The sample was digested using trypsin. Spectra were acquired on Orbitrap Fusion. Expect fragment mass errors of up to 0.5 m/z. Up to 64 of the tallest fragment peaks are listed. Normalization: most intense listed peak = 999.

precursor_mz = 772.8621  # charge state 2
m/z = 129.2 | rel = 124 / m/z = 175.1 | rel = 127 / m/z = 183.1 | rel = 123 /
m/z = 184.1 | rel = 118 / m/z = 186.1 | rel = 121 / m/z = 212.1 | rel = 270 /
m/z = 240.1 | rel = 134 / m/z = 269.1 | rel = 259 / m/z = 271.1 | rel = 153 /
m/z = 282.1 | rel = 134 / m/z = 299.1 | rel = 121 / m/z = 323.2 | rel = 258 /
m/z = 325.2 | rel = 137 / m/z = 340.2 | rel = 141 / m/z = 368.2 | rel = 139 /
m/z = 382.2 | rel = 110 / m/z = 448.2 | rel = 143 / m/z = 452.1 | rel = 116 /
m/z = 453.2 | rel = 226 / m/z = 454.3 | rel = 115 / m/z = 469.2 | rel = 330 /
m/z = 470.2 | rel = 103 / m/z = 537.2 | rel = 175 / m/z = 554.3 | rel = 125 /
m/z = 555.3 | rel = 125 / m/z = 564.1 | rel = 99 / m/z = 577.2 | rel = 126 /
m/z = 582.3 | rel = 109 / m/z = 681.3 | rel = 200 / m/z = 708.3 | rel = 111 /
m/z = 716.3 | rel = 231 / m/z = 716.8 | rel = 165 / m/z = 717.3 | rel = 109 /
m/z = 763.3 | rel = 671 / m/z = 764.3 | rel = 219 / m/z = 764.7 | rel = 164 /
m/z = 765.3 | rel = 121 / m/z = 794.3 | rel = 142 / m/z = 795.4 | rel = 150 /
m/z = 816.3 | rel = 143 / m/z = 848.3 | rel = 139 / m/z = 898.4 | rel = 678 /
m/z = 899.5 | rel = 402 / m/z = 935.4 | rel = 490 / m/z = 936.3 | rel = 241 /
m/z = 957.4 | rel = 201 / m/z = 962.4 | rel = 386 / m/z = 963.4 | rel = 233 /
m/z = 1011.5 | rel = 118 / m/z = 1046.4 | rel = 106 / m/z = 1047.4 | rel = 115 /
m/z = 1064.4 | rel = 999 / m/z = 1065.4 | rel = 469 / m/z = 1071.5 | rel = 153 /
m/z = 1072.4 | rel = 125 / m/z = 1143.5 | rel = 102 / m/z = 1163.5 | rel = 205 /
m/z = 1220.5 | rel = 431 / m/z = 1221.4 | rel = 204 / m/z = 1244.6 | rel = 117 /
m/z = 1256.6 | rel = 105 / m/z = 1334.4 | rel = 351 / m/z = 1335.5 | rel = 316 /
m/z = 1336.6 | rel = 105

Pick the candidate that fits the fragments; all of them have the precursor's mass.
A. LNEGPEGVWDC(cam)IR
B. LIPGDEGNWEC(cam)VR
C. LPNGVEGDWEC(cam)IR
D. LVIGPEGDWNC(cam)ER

The peptide is LPNGVEGDWEC(cam)IR (C).

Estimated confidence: 0.99
Annotated peaks:
y1 175.1
a2 183.1
y2-NH3 271.1
b3 325.2
b4 382.2
y3 448.2
a5 453.2
y4 577.2
y9^2+ or a6 582.3
y12^2+ 716.3
y5 763.3
y7 935.4
y7 isotope 936.3
y8-H2O 1046.4
y8-NH3 1047.4
y8 1064.4
y8 isotope 1065.4
y9 1163.5
y10 1220.5
y10 isotope 1221.4
y11 1334.4
y11 isotope 1335.5